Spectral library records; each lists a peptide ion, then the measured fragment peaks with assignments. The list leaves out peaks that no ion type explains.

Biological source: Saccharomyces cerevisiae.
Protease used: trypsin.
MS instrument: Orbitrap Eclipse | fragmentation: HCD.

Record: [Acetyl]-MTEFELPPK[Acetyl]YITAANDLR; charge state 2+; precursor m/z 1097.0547
1400.756(100) (y12)
700.882(37) (y12 2+)
404.150(33) (b3)
386.139(31) (b3-H2O)
288.204(24) (y2)
551.219(19) (b4)
277.119(16) (EF internal)
1303.703(13) (y11)
1036.544(12) (y9)
257.096(11) (b2-H2O)
231.099(11) (TE internal)
652.356(10) (y11 2+)
1383.736(9) (y12-NH3)
507.210(8) (TEFE internal)
275.107(7) (b2)
760.397(6) (y7)
378.167(6) (TEF internal)
213.088(6) (TE-H2O internal)
268.166(6) (PK[Acetyl] internal)
175.119(6) (y1)
641.367(6) (PPK[Acetyl]YI internal)
1514.843(6) (y13 M+1)
873.478(5) (y8)
365.219(5) (PPK[Acetyl] internal)
1513.845(5) (y13)
528.282(5) (PPK[Acetyl]Y internal)
1642.884(5) (y14)
1382.746(4) (y12-H2O)
662.252(4) (b5-H2O)
533.206(4) (b4-H2O)
680.262(3) (b5)
659.349(3) (y6)
523.222(3) (a4)
376.155(3) (a3)
388.152(3) (EFE-H2O internal)
588.311(3) (y5)
406.162(2) (EFE internal)
390.204(2) (FEL internal)
249.124(2) (EF-CO internal)
240.171(2) (PK[Acetyl]-CO internal)
Confidence: 0.99